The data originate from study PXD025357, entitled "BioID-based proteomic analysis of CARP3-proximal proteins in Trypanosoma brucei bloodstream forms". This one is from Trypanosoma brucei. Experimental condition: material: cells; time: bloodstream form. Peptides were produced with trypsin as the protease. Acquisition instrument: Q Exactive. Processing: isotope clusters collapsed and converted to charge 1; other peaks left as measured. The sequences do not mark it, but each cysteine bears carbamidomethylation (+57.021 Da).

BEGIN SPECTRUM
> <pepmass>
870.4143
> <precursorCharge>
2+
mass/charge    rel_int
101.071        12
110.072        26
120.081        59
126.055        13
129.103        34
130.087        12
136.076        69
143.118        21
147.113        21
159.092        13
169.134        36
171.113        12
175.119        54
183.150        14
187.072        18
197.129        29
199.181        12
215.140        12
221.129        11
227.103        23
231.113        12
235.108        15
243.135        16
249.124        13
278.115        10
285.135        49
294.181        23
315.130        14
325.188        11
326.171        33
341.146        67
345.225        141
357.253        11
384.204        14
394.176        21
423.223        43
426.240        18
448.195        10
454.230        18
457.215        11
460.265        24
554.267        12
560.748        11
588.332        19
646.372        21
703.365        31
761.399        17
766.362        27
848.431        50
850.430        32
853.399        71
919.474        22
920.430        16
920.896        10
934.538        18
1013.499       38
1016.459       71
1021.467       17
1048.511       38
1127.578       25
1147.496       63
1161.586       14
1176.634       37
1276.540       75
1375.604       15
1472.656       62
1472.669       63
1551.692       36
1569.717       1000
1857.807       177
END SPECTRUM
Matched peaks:
175.12 → y1
766.36 → y6
853.40 → y7
1016.46 → y8
1147.50 → y9
1276.54 → y10
1375.60 → y11
1472.67 → y12
1569.72 → y13
171.11 → b2
1551.69 → y13-18
143.12 → a2
169.13 → int(VP-28)
197.13 → int(VP)
235.11 → int(SF)
294.18 → int(VPP)
326.17 → int(PVE)
423.22 → int(PPVE)
448.20 → int(FWN)
457.22 → int(PVEM)
554.27 → int(PPVEM)
120.08 → immonium F
136.08 → immonium Y
159.09 → immonium W
Shortlist:
#1 AVPPVEMYSGSFWNR [confident, 99%]
Calculated monoisotopic mass: 1738.8137 Da
Precursor error: +0.2 ppm
Share of listed intensity explained: 59%
Backbone bonds with an ion: 9 of 14